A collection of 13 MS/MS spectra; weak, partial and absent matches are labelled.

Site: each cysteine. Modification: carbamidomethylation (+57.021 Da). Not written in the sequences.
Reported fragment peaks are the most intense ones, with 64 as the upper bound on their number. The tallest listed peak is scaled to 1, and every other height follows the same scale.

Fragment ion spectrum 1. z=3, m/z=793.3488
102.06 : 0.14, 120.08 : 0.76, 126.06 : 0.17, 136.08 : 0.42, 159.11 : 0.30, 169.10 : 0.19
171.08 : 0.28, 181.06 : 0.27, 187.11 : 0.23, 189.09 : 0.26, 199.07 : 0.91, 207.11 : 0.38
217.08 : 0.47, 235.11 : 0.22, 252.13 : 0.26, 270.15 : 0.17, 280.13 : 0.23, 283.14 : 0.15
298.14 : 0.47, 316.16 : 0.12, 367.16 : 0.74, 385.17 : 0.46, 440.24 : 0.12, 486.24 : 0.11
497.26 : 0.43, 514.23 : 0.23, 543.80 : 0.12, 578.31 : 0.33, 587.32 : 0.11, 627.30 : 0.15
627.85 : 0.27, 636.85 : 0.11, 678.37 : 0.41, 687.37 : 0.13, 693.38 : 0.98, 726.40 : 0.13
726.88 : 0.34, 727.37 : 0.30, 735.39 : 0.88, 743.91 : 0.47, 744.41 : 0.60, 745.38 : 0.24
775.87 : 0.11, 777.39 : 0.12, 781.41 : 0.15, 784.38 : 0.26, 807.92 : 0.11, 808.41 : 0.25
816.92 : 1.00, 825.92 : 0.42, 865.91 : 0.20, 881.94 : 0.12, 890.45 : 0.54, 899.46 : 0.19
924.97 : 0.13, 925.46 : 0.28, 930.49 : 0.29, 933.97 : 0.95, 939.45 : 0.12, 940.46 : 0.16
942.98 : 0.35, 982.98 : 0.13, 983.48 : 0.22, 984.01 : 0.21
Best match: ESVS(ph)FYNTVSRPAS(ph)PVGGHRA [favoured]; ES(ph)VSFYNTVSRPAS(ph)PVGGHRA [outside chance]; ESVSFYNT(ph)VSRPAS(ph)PVGGHRA [outside chance]
These differ only in where the modification sits.
Fragment assignments for the first candidate:
440.24 y4
497.26 y5
693.38 y7
217.08 b2
930.49 y10-H3PO4
543.80 y11-H3PO4++
587.32 y12-H3PO4++
627.30 y12-H2O++
636.85 y13-H3PO4++
687.37 y14-H3PO4++
784.38 y15-H2O++
825.92 y16-H3PO4++
865.91 y16-H2O++
899.46 y17-H3PO4++
939.45 y17-H2O++
199.07 b2-H2O
298.14 b3-H2O
385.17 b4-H3PO4
102.06 a1
189.09 a2
159.11 internal-SV-CO
169.10 internal-PA
187.11 internal-SV
120.08 F immonium
136.08 Y immonium

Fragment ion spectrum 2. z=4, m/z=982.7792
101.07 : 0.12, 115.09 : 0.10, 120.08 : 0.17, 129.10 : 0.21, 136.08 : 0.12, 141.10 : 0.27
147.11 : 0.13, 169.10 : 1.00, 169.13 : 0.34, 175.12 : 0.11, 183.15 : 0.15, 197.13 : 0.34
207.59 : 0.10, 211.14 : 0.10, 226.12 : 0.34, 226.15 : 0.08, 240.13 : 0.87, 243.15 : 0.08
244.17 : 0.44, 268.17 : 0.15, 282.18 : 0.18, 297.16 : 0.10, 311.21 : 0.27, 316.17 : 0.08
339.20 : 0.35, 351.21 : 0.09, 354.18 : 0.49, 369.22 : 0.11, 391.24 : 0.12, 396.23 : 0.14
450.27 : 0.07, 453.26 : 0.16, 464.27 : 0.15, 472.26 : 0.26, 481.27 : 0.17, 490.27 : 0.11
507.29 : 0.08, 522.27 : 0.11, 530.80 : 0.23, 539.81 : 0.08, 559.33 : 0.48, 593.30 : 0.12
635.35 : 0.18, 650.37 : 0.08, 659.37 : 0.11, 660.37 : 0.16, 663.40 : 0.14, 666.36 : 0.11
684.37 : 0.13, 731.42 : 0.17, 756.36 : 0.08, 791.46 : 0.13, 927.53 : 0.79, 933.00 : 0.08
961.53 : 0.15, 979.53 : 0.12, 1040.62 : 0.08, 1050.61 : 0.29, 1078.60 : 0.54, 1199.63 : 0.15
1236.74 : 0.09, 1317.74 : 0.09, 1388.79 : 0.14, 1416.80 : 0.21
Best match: none found

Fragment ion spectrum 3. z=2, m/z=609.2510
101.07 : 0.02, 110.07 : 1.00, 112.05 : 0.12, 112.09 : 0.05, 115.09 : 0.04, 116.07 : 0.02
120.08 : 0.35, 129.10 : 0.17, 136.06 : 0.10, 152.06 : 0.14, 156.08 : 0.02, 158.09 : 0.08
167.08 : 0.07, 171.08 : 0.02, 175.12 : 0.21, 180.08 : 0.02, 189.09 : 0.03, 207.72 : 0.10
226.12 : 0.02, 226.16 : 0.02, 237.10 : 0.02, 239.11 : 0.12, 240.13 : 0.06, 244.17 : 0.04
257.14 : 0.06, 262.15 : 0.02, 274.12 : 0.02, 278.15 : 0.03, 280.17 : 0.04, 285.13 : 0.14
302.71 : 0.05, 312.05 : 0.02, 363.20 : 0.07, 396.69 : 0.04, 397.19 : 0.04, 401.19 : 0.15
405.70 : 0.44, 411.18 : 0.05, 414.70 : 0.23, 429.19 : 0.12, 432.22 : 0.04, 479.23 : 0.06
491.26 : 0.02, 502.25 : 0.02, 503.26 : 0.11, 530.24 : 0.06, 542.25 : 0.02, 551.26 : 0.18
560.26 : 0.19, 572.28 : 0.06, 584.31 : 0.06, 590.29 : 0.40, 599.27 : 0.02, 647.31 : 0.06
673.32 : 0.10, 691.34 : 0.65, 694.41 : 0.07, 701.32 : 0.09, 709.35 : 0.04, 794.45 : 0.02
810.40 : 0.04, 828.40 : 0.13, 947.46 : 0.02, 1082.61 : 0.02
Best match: SGFHTSAS(ph)TSR [favoured]; SGFHTS(ph)ASTSR [outside chance]
These differ only in where the modification sits.
Fragment assignments for the first candidate:
175.12 y1
262.15 y2
363.20 y3
429.19 b4
530.24 b5
158.09 y1-NH3
432.22 y4-H3PO4
503.26 y5-H3PO4
590.29 y6-H3PO4
691.34 y7-H3PO4
828.40 y8-H3PO4
414.70 y8-H3PO4++
274.12 b3-H2O
411.18 b4-H2O
599.27 b6-H2O
401.19 a4
502.25 a5
560.26 parent-H3PO4++
171.08 internal-TS-H2O
189.09 internal-TS
239.11 internal-HT
257.14 internal-FH-CO
285.13 internal-FH
397.19 internal-HTSA
110.07 H immonium
112.09 R-NH3 immonium
120.08 F immonium

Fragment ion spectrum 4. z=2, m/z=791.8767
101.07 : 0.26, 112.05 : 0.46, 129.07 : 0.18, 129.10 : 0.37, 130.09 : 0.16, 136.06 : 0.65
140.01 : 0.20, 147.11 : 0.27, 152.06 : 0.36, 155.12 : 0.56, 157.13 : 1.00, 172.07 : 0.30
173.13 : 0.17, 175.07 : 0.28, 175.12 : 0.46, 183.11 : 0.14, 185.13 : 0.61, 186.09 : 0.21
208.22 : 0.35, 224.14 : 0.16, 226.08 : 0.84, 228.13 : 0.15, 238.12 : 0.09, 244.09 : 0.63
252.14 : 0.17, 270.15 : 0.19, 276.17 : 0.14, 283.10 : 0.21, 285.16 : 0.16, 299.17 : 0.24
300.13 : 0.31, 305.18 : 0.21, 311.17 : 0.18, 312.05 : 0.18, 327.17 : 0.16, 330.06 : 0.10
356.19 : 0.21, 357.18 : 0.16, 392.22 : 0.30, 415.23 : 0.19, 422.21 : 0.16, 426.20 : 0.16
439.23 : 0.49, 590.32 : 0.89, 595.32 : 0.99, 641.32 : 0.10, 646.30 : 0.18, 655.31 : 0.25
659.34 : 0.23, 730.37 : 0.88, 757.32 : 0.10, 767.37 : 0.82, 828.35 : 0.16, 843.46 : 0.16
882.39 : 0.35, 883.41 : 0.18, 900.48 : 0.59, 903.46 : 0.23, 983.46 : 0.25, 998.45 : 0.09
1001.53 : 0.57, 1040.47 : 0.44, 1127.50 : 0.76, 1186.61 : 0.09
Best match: ALNGQTGLAS(ph)PTSGTK [secure]
Molecular formula: C62H108N19O27P
Fragment assignments:
147.11 y1
305.18 y3
392.22 y4
590.32 y6
757.32 y7
828.35 y8
998.45 y10
185.13 b2
299.17 b3
356.19 b4
129.10 y1-H2O
130.09 y1-NH3
659.34 y7-H3PO4
730.37 y8-H3PO4
843.46 y9-H3PO4
900.48 y10-H3PO4
1001.53 y11-H3PO4
1186.61 y13-H3PO4
157.13 a2
285.16 internal-LNG
300.13 internal-NGQ
101.07 Q immonium

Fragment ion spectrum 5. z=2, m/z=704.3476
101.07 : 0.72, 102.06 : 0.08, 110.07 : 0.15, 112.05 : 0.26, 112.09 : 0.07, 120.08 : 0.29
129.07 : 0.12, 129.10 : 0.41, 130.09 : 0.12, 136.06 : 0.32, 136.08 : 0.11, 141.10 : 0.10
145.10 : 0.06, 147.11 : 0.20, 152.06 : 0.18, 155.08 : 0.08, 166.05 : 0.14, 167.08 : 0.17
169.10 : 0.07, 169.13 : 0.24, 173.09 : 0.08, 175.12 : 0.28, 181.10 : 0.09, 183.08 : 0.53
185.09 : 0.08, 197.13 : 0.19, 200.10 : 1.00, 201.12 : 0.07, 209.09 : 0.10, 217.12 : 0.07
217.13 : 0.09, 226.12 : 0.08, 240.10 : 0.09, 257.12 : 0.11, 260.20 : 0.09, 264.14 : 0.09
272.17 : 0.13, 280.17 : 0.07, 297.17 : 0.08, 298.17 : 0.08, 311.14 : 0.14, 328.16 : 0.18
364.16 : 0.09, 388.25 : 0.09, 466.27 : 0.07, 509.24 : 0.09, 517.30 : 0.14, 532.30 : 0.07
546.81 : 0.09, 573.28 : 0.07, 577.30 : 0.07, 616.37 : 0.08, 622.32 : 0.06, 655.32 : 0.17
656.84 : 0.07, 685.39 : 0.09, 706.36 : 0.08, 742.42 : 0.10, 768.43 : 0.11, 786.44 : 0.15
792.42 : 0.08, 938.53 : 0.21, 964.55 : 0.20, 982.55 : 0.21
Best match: AQQPVTS(ph)VEQLK [favoured]; AQQPVT(ph)SVEQLK [outside chance]
These differ only in where the modification sits.
Fragment assignments for the first candidate:
147.11 y1
260.20 y2
388.25 y3
517.30 y4
616.37 y5
200.10 b2
328.16 b3
129.10 y1-H2O
130.09 y1-NH3
685.39 y6-H3PO4
786.44 y7-H3PO4
982.55 y9-H3PO4
183.08 b2-NH3
311.14 b3-NH3
280.17 internal-PVT-H2O
298.17 internal-PVT
101.07 Q immonium
102.06 E immonium

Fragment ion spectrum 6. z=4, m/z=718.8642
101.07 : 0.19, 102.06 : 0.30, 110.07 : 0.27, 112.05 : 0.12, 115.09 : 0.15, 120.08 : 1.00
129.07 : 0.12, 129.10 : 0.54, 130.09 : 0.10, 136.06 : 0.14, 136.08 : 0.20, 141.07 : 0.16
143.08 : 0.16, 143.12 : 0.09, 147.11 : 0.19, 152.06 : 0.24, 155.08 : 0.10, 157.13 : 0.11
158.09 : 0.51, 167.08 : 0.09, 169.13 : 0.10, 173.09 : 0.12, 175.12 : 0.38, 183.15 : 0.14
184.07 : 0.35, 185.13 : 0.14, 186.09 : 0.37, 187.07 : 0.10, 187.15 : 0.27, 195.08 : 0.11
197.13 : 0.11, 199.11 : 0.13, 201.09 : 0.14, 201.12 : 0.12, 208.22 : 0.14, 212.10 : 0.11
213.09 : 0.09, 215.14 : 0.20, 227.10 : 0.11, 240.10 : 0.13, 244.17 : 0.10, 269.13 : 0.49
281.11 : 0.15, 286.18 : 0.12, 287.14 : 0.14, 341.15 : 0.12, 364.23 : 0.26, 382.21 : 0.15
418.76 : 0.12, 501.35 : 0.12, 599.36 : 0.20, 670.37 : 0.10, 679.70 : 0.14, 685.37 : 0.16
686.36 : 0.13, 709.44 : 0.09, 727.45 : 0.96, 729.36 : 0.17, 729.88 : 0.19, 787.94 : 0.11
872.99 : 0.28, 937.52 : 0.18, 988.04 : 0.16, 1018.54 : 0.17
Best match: no peptide assigned

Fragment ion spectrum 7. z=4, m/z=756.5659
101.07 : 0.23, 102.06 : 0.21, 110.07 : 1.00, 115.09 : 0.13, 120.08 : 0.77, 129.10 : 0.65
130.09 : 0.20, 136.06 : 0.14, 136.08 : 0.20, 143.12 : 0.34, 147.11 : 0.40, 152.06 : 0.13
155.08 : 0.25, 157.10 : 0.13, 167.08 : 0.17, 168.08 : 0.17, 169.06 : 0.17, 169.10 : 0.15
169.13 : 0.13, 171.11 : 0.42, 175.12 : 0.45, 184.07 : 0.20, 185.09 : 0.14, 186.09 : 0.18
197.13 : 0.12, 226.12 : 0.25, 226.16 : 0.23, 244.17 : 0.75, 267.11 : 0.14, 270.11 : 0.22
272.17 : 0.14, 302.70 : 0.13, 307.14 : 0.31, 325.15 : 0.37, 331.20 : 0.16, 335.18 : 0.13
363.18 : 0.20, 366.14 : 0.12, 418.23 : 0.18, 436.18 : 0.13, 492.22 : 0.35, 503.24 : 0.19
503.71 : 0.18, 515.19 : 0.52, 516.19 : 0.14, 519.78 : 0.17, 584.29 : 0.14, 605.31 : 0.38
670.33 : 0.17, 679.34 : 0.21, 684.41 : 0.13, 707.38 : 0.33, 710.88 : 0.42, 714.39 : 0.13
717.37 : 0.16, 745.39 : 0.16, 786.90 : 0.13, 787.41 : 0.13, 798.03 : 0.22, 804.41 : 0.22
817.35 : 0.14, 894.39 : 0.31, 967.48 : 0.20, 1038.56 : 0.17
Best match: no reliable match

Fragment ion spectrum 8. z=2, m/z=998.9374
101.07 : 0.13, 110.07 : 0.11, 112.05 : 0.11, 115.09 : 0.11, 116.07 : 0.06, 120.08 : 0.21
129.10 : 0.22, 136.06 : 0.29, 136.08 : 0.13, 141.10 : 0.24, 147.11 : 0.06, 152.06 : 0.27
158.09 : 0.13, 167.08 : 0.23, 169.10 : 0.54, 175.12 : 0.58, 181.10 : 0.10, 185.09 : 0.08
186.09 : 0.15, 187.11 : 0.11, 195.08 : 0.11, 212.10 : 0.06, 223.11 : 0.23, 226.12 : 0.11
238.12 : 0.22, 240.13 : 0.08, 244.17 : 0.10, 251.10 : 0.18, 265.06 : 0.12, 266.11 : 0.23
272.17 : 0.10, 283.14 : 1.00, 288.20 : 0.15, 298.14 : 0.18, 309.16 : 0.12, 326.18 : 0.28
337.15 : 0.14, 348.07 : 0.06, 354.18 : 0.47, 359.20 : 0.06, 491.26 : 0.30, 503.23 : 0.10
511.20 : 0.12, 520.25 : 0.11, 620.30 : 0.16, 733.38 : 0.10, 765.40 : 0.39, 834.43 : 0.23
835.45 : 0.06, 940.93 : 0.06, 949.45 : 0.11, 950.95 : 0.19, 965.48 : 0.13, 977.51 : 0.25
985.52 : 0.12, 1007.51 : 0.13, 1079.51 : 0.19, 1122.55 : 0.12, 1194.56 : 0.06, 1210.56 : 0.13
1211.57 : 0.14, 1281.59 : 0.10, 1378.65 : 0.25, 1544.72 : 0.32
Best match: PANAPS(ph)PAMNMTLESQTR at M+1 [secure]
Molecular formula: C78H131N24O31PS2
Fragment assignments:
175.12 y1
491.26 y4
620.30 y5
733.38 y6
834.43 y7
965.48 y8
1079.51 y9
1210.56 y10
1281.59 y11
1378.65 y12
169.10 b2
283.14 b3
354.18 b4
158.09 y1-NH3
1544.72 y14-H3PO4
266.11 b3-NH3
337.15 b4-NH3
520.25 b6-H3PO4
141.10 a2
326.18 a4
949.45 parent-H3PO4++
186.09 internal-AN
265.06 internal-PS(ph)
101.07 Q immonium
835.45 y7 iso1
1211.57 y10 iso1

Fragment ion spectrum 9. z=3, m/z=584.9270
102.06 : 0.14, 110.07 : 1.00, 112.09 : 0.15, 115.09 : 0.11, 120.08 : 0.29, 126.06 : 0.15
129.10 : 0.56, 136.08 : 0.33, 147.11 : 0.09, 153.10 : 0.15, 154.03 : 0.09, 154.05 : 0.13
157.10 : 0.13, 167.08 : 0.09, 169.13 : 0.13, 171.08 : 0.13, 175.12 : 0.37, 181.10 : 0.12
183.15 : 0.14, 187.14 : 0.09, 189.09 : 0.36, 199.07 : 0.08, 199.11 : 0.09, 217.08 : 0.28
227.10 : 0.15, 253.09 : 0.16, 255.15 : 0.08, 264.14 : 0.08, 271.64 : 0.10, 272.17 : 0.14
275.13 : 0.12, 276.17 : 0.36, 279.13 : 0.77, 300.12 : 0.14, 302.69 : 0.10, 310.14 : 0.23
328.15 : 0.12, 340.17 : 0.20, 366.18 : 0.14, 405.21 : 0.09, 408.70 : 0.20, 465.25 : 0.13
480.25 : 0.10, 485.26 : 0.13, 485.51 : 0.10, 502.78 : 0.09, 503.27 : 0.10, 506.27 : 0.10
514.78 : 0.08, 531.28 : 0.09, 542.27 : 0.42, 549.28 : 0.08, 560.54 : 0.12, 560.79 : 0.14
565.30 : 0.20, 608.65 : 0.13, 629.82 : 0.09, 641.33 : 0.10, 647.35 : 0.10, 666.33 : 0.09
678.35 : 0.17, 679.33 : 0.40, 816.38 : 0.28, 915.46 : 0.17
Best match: SET(ph)PETIVHHHETR [probable]; S(ph)ETPETIVHHHETR [outside chance]
These differ only in where the modification sits.
Molecular formula: C70H110N23O28P
Fragment assignments for the first candidate:
175.12 y1
276.17 y2
405.21 y3
542.27 y4
271.64 y4++
679.33 y5
340.17 y5++
816.38 y6
408.70 y6++
915.46 y7
514.78 y8++
565.30 y9++
629.82 y10++
678.35 y11++
217.08 b2
506.27 y8-NH3++
199.07 b2-H2O
300.12 b3-H3PO4
189.09 a2
199.11 internal-PE-CO
227.10 internal-PE
275.13 internal-HH
310.14 internal-PET-H2O
328.15 internal-PET
102.06 E immonium
110.07 H immonium
112.09 R-NH3 immonium

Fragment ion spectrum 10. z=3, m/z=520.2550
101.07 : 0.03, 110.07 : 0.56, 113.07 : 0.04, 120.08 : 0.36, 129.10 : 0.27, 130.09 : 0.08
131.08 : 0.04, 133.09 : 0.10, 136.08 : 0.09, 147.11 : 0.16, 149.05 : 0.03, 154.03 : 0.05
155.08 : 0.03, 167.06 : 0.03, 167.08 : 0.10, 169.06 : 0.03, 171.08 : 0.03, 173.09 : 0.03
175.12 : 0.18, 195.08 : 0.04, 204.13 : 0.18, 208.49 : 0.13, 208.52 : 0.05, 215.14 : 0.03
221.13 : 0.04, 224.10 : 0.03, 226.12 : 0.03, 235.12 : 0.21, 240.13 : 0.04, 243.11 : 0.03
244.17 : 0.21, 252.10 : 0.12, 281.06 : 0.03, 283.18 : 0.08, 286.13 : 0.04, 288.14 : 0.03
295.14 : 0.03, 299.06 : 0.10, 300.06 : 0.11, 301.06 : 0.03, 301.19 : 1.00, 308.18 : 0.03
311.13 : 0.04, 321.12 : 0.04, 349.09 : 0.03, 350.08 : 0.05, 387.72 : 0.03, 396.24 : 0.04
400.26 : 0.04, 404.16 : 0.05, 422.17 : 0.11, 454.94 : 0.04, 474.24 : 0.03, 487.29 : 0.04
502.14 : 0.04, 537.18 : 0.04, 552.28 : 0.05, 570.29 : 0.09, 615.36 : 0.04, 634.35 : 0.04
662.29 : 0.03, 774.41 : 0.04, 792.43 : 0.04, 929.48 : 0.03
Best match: QGT(ph)STLVGTFSVPGK [uncertain]; QGTST(ph)LVGTFSVPGK [outside chance]; QGTS(ph)TLVGTFSVPGK [outside chance]
These differ only in where the modification sits.
Fragment assignments for the first candidate:
147.11 y1
204.13 y2
301.19 y3
400.26 y4
487.29 y5
634.35 y6
792.43 y8
129.10 y1-H2O
130.09 y1-NH3
283.18 y3-H2O
774.41 y8-H2O
387.72 y8-H2O++
169.06 b2-NH3
349.09 b3-H2O
350.08 b3-NH3
537.18 b5-H2O
570.29 b6-H3PO4
101.07 a1
120.08 F immonium

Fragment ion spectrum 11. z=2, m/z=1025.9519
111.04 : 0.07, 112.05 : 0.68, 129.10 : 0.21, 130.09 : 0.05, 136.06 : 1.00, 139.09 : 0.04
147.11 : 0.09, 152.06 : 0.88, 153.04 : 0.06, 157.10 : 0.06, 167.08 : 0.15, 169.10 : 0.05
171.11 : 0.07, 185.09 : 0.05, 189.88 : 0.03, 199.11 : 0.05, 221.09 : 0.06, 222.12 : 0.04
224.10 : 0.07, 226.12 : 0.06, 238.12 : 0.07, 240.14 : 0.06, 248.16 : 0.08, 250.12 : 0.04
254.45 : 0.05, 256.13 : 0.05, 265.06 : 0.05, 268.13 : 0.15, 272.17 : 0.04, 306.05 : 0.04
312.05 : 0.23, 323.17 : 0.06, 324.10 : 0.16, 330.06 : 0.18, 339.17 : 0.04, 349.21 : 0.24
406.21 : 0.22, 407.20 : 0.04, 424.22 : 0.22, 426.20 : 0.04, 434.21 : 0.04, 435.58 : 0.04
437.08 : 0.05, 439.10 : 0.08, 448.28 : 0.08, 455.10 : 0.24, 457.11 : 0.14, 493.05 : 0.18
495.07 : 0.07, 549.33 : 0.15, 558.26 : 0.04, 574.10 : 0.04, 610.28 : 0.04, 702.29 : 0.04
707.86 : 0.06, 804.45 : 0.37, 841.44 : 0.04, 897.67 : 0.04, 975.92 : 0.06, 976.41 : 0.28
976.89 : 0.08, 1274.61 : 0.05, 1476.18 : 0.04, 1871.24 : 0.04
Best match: GVS(ph)PTPSATSTT(ph)PSATVTTK [uncertain]; GVS(ph)PTPSATS(ph)TTPSATVTTK [outside chance]; GVS(ph)PTPSATST(ph)TPSATVTTK [outside chance]; GVS(ph)PTPSAT(ph)STTPSATVTTK [outside chance]
These differ only in where the modification sits.
Fragment assignments for the first candidate:
147.11 y1
248.16 y2
349.21 y3
448.28 y4
549.33 y5
804.45 y8
1274.61 y12
157.10 b2
324.10 b3
130.09 y1-NH3
139.09 b2-H2O
226.12 b3-H3PO4
323.17 b4-H3PO4
424.22 b5-H3PO4
129.10 a2
238.12 internal-PSA-H2O
256.13 internal-PSA

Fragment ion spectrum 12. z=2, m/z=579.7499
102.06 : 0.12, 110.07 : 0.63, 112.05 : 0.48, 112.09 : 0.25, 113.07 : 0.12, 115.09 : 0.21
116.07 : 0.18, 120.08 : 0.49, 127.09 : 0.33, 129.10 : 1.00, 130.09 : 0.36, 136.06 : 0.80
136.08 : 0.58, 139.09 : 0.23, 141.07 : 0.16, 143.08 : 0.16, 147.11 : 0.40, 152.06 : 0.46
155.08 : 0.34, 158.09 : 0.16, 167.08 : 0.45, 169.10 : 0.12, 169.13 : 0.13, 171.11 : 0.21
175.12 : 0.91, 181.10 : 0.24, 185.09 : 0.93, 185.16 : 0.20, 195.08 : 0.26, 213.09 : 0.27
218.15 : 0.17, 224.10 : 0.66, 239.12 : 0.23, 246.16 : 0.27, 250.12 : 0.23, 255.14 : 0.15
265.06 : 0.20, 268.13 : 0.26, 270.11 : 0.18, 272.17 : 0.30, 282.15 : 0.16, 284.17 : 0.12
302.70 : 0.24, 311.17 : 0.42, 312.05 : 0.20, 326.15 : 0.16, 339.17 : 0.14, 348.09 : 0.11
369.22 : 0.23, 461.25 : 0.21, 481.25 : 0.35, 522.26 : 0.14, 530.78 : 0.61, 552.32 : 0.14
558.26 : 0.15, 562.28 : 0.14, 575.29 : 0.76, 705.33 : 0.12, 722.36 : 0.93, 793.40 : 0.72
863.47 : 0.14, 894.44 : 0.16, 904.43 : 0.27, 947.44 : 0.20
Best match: S(ph)PTAFNTNAR [secure]
Molecular formula: C45H72N15O19P
Fragment assignments:
175.12 y1
246.16 y2
461.25 y4
575.29 y5
722.36 y6
793.40 y7
894.44 y8
265.06 b2
158.09 y1-NH3
558.26 y5-NH3
705.33 y6-NH3
167.08 b2-H3PO4
268.13 b3-H3PO4
348.09 b3-H2O
339.17 b4-H3PO4
112.09 R-NH3 immonium
120.08 F immonium

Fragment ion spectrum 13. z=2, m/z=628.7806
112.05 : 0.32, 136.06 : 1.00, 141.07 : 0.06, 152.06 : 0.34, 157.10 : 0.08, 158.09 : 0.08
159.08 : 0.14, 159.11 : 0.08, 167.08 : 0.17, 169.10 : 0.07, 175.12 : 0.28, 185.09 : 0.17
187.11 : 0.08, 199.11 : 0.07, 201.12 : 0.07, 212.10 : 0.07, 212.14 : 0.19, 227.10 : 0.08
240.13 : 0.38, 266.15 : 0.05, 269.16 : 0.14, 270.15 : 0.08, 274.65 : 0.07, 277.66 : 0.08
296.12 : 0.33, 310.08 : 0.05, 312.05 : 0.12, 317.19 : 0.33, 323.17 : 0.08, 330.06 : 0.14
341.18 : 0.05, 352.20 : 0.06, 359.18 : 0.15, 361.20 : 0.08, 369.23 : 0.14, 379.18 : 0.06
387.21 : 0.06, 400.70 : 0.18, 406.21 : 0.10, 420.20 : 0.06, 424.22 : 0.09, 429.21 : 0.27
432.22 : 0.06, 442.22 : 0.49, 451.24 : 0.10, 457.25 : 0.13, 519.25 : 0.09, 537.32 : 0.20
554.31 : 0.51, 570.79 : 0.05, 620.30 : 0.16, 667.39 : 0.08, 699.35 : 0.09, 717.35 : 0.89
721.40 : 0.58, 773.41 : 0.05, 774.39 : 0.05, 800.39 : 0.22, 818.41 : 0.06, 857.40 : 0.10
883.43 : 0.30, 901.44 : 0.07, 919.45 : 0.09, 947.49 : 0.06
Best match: ASVTT(ph)PTSDAAR [favoured]; AS(ph)VTTPTSDAAR [outside chance]; ASVT(ph)TPTSDAAR [outside chance]
These differ only in where the modification sits.
Fragment assignments for the first candidate:
175.12 y1
317.19 y3
432.22 y4
519.25 y5
620.30 y6
717.35 y7
159.08 b2
158.09 y1-NH3
699.35 y7-H2O
800.39 y8-H3PO4
400.70 y8-H3PO4++
901.44 y9-H3PO4
141.07 b2-H2O
240.13 b3-H2O
341.18 b4-H2O

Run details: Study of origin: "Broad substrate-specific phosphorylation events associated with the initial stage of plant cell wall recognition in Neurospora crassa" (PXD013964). Source organism: Neurospora crassa. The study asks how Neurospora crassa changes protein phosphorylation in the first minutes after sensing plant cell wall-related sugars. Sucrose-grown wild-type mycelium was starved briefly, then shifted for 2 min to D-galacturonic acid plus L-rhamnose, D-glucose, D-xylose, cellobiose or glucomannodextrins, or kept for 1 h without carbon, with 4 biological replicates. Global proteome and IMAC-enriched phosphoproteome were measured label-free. The mass spectrometer was Q Exactive.